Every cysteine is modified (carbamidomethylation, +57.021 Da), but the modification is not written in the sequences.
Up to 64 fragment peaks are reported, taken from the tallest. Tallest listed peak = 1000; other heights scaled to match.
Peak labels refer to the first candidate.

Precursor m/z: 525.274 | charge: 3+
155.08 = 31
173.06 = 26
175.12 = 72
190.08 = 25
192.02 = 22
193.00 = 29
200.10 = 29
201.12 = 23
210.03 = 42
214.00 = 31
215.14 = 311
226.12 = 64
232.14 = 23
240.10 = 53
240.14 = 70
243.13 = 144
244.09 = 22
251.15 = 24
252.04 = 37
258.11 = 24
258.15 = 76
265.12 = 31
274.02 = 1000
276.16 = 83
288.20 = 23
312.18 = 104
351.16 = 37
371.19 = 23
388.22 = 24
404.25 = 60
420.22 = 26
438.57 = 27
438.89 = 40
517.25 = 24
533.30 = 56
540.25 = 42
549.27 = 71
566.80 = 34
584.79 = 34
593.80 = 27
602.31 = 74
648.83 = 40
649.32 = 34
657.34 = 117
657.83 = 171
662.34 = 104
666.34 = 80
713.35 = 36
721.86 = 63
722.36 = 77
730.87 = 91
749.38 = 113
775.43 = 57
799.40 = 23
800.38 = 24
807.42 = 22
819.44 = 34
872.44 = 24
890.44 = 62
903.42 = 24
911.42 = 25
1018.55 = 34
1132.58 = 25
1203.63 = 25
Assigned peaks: 276.16 y2 | 404.25 y3 | 533.30 y4 | 662.34 y5 | 775.43 y6 | 388.22 y6++ | 890.44 y7 | 1018.55 y8 | 1132.58 y9 | 566.80 y9++ | 1203.63 y10 | 602.31 y10++ | 666.34 y11++ | 730.87 y12++ | 243.13 b2 | 371.19 b3 | 799.40 b7 | 258.15 y2-H2O | 872.44 y7-H2O | 593.80 y10-NH3++ | 657.34 y11-H2O++ | 657.83 y11-NH3++ | 721.86 y12-H2O++ | 722.36 y12-NH3++ | 215.14 a2 | 200.10 QA internal | 240.10 EQ-H2O internal | 258.11 EQ internal
ID: LEQANKDLEEKEK [99%]
Elemental formula: C66H112N18O26
Calculated monoisotopic mass: 1572.7995 Da
Share of listed intensity explained: 46%
Backbone bonds with an ion: 11 of 12
Protein match: Tropomyosin-1 (Q1HPU0)
Organism: Bombyx mori

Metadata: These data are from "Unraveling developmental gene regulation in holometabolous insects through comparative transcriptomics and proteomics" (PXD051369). Organism of origin: Bombyx mori. Sample conditions: material: whole animal; time: pupa, day 3 post-pupation; stage: pupa. Enzyme used for proteolysis: trypsin. These are HCD spectra acquired on Orbitrap Exploris 480.